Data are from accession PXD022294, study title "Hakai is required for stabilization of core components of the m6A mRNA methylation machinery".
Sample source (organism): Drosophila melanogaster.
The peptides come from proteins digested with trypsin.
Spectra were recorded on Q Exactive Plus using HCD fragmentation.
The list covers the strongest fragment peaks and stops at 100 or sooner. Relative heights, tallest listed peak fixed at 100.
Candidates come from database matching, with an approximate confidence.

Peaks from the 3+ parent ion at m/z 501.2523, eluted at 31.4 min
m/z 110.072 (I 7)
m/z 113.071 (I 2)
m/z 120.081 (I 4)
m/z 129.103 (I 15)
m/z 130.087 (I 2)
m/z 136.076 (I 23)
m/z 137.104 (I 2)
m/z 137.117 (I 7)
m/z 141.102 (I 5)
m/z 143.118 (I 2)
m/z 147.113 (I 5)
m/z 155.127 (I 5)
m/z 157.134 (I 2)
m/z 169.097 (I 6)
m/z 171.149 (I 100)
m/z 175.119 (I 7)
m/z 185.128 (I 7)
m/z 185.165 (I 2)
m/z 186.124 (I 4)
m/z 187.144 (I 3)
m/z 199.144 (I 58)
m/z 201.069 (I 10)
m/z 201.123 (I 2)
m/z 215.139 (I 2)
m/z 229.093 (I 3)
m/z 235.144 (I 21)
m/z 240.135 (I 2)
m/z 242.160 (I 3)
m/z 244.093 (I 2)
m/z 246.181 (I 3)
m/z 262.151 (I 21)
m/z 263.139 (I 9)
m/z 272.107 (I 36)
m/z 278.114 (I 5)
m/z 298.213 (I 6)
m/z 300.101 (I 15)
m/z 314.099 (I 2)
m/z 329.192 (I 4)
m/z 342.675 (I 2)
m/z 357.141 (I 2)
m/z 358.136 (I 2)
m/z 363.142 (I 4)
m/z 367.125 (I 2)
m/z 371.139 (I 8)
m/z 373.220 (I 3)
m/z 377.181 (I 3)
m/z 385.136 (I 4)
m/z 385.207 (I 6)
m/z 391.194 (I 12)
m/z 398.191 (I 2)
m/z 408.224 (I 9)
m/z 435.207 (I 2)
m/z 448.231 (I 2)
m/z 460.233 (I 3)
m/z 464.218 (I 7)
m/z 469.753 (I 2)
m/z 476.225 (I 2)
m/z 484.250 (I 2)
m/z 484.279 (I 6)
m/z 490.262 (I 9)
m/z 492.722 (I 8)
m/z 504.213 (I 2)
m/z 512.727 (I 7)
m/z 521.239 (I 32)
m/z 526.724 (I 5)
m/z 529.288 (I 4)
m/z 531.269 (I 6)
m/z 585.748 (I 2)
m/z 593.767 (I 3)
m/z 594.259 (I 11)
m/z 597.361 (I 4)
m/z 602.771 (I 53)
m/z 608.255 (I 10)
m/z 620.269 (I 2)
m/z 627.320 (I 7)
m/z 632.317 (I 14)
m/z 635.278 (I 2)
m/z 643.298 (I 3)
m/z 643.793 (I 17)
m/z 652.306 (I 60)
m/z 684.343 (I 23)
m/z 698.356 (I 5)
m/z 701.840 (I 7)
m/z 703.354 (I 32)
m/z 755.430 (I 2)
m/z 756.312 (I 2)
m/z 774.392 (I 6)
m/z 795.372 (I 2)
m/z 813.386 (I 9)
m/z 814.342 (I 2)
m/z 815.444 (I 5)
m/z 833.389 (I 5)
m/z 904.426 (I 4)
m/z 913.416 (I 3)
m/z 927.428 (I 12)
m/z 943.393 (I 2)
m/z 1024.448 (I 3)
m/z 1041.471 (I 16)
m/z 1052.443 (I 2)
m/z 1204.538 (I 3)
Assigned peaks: imm H at 110.07, imm Y at 136.08, a2 at 171.15, y1 at 175.12, b2 at 199.14, int(NN) at 229.09, int(VY-CO) at 235.14, int(NE) at 244.09, y2 at 262.15, int(VY) at 263.14, int(YN) at 278.11, b3 at 298.21, y6(2+) at 342.68, int(NNE) at 358.14, int(VYN) at 377.18, y3 at 391.19, y7-H2O(2+) at 398.19, y11(3+) at 435.21, y8(2+) at 464.22, y4 at 490.26, y9-NH3(2+) at 512.73, y9(2+) at 521.24, y10-H2O(2+) at 593.77, y10-NH3(2+) at 594.26, y10(2+) at 602.77, y5 at 627.32, y11-H2O(2+) at 643.30, y11-NH3(2+) at 643.79, y11(2+) at 652.31, y6 at 684.34, y12(2+) at 701.84, y7-H2O at 795.37, y7 at 813.39, y8 at 927.43, y9-NH3 at 1024.45, y9 at 1041.47, y10 at 1204.54
Peptide call: VVVYNNEGHVESR, probability 99%
Modifications: none | Elemental formula: C64H100N20O22 | Theoretical neutral mass: 1500.7321 Da | Precursor mass error: +2.0 ppm | Share of listed intensity explained: 63% | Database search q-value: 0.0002 | Order not fixed by the main ion series: none